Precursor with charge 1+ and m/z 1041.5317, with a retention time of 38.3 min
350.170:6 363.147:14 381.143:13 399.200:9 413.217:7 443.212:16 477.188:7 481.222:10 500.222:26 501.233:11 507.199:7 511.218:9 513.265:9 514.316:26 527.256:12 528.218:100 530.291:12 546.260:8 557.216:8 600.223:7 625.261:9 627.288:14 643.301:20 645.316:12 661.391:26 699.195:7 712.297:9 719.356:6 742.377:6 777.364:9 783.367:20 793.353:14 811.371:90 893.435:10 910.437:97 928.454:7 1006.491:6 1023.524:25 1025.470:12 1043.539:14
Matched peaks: 514.316: y5, 661.391: y6, 381.143: b3, 528.218: b4, 625.261: b5, 712.297: b6, 811.371: b7, 910.437: b8, 793.353: b7-H2O, 893.435: b8-NH3, 500.222: a4, 783.367: a7, 1023.524: prec-H2O, 501.233: a4 isotope
Top hit: HQDFPSVVL, 0.99
Modifications: none | Molecular formula: C48H72N12O14 | Calculated monoisotopic mass: 1040.5291 Da | Observed mass: 1040.524 Da

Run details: Species of origin: Homo sapiens. Sample details: material: pleural effusion cells; clinical group: epithelioid malignant pleural mesothelioma; extract: HLA class I peptides (W6/32 immunoprecipitation). Protease treatment was omitted before the peptides were measured. Spectra were acquired on Bruker Daltonics timsTOF series.